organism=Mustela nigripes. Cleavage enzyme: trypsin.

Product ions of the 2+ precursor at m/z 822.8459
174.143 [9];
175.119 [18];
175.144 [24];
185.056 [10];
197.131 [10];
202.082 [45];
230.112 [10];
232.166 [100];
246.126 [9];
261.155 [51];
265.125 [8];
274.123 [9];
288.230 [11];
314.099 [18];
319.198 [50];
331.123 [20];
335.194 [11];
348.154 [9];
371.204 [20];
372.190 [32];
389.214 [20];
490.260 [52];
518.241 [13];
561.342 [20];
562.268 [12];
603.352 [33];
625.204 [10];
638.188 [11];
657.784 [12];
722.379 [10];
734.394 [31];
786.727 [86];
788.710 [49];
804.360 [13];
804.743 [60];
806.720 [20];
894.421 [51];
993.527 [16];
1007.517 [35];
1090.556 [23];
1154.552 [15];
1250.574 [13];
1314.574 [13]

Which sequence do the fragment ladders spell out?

The neutral mass of the precursor (m/z 822.8459, 2+) is 1643.677 Da.

y series, C-terminal end first, starting from the mass of water plus a proton (19.018):
y2 261.155: +242.137 = possibly E + L/I, or K + N (order not shown)
y3 389.214: +128.059 = Q
y4 490.260: +101.046 = T
y5 603.352: +113.092 = L/I
y6 734.394: +131.042 = M
y7 894.421: +160.027 = C(+57.02)
y8 1007.517: +113.096 = L/I
y9 1154.552: +147.035 = M(+15.99)
y10 1314.574: +160.022 = C(+57.02)
Step from the final y ion to the whole peptide (MH+): 330.11 = a gap, left open

From the N-terminus, the b series, with one proton (1.007) as its origin:
b2 202.082: +201.075 = possibly N + S (order not shown)
b3 331.123: +129.041 = E
b5 638.188: +307.065 = possibly C(+57.02) + M(+15.99) (order not shown)

Combined: <201.075>EC(+57.02)M(+15.99)LC(+57.02)MLTQ<242.137>. These steps give only the mass of each gap. Leu and Ile weigh the same, so both are written L.

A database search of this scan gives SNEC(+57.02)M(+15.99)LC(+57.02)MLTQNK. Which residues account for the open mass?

SN accounts for the 201.075 gap (calc. 201.075).
NK accounts for the 242.137 gap (calc. 242.138).
Calculated mass 1643.678 Da; observed 1643.677 Da.

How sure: near certain
Matched peaks: 261.16 -> y2 | 389.21 -> y3 | 490.26 -> y4 | 603.35 -> y5 | 734.39 -> y6 | 894.42 -> y7 | 1007.52 -> y8 | 1154.55 -> y9 | 1314.57 -> y10 | 657.78 -> y10 2+ | 202.08 -> b2 | 331.12 -> b3 | 638.19 -> b5 | 371.20 -> y3-H2O | 372.19 -> y3-NH3 | 1250.57 -> y10-CH4SO | 185.06 -> b2-NH3 | 314.10 -> b3-NH3 | 230.11 -> internal TQ | 246.13 -> internal LC(+57.02)-CO | 274.12 -> internal LC(+57.02)